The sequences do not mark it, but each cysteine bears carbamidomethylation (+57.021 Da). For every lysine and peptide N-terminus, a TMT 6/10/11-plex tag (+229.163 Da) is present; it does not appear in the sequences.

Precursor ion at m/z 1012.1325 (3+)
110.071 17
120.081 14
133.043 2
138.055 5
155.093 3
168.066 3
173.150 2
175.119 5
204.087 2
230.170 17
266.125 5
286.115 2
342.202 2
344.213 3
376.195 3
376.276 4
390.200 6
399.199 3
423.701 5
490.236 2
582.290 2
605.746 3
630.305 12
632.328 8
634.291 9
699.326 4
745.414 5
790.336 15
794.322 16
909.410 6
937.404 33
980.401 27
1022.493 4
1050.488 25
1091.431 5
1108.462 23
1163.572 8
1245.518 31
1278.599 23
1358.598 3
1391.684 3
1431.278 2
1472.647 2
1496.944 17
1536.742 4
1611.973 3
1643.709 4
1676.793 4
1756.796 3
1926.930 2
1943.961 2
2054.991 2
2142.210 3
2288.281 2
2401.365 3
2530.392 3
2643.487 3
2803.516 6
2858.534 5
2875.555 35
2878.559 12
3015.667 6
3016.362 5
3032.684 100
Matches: {"NNGDCFILDLGNNIHQWCGSNSNR": "99%"}
Modifications: only the fixed ones
Formula: C123[13C]4H193N40[15N]O42S2
Monoisotopic mass: 3033.3773 Da
Error: -0.5 ppm
Protein: Gelsolin (GSN, P06396)
Location: 211-234
Observed mass: 3033.376 Da
Termini: one end was not made by the enzyme
Residues the ladder does not order: N2-D4, G11-N12, G19-S20, S22-N23
Annotation: 937.404 = b6 | 1245.518 = y10 | 980.401 = y8 | 1050.488 = b7 | 1278.599 = b9 | 1108.462 = y9 | 110.071 = imm(H) | 230.170 = whole tag | 794.322 = y7 | 790.336 = b5 | 120.081 = imm(F) | 630.305 = b4 | 634.291 = y6 | 1163.572 = b8 | 909.410 = a6 | 175.119 = y1 | 1091.431 = y9-NH3 | 266.125 = int HQ | 1022.493 = a7 | 1676.793 = b13 | 1643.709 = y14 | 344.213 = b1 | 1756.796 = y15 | 1358.598 = y11 | 399.199 = int LGNN | 1391.684 = b10 | 376.195 = y3 | 1926.930 = b15 | 133.043 = imm(C(cam)) | 286.115 = int GNN | 490.236 = y4 | 1472.647 = y12 | 2054.991 = b16 | 342.202 = int ILD

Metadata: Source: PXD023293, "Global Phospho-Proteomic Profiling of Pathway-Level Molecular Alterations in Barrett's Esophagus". Source species: Homo sapiens. Sample conditions: material: esophageal biopsy; multiplexed: Barrett's esophagus, paired adjacent normal and non-Barrett's control biopsies. Digestion protease: trypsin. Data were collected on Q Exactive HF-X. Fragment peaks have been charge-reduced to 1+ wherever their charge could be determined.